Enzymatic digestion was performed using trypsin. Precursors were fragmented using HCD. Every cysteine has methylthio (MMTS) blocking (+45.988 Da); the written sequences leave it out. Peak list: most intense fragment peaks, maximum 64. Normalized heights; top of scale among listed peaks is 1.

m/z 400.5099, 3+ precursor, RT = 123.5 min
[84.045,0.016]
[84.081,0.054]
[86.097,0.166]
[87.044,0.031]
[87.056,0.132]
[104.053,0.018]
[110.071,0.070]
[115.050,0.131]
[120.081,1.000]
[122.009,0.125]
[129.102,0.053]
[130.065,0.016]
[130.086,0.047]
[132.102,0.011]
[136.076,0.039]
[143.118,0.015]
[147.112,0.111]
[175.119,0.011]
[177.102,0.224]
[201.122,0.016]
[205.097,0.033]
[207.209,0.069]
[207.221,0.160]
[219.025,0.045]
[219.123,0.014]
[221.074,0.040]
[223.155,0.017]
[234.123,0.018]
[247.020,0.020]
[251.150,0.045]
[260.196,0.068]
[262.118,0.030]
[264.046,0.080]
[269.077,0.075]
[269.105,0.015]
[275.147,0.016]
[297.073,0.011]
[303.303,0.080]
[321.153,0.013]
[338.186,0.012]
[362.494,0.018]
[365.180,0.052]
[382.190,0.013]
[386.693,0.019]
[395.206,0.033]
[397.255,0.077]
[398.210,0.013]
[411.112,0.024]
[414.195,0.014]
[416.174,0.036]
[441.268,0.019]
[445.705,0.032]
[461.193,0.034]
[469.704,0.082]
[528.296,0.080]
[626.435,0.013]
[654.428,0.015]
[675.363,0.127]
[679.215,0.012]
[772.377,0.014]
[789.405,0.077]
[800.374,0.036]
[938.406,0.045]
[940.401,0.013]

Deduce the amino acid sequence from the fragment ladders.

A precursor at m/z 400.5099 with charge 3+ means a neutral mass of 1198.508 Da.

y ladder (C-terminus first), start = water + proton (19.018):
y1 147.112: +128.094 = K
y2 260.196: +113.084 = L/I
y3 397.255: +137.059 = H
y4 528.296: +131.041 = M
y5 675.363: +147.067 = F
y6 789.405: +114.042 = N
y7 938.406: +149.001 = C(+45.99)
From the final y ion to the whole peptide (MH+): 261.11 = a gap (could be F + N, in either order)

b-ion ladder, read starting at the N-terminus, from a single proton (1.007):
b? 115.050: +114.043 = a mass that would fit N, or G + G
b? 262.118: +147.068 = F
b? 411.112: +148.994 = C(+45.99)

Result: <gap 114.043>FCNFMHLK, incomplete where a mass is shown. Leu and Ile weigh the same, so both are written L.

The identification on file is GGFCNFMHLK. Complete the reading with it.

114.043: GG, 114.043 by calculation
Its calculated mass is 1198.509 Da, and the precursor gives 1198.508.

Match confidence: very strong, 99%
Peaks accounted for: 147.112: y1+; 260.196: y2+; 397.255: y3+; 528.296: y4+; 675.363: y5+; 338.186: y5++; 789.405: y6+; 395.206: y6++; 938.406: y7+; 469.704: y7++; 362.494: y8+++; 115.050: b2+; 262.118: b3+; 411.112: b4+; 129.102: y1-H2O+; 130.086: y1-NH3+; 772.377: y6-NH3+; 386.693: y6-NH3++; 461.193: y7-NH3++; 87.056: a2+; 234.123: a3+; 177.102: internal GF-CO; 205.097: internal GF; 223.155: internal HL-CO; 251.150: internal HL; 264.046: internal CN; 269.077: internal FC-CO; 269.105: internal MH; 297.073: internal FC; 382.190: internal MHL; 416.174: internal FMH; 84.081: Imm-K-NH3; 86.097: Imm-L/I; 104.053: Imm-M; 110.071: Imm-H; 120.081: Imm-F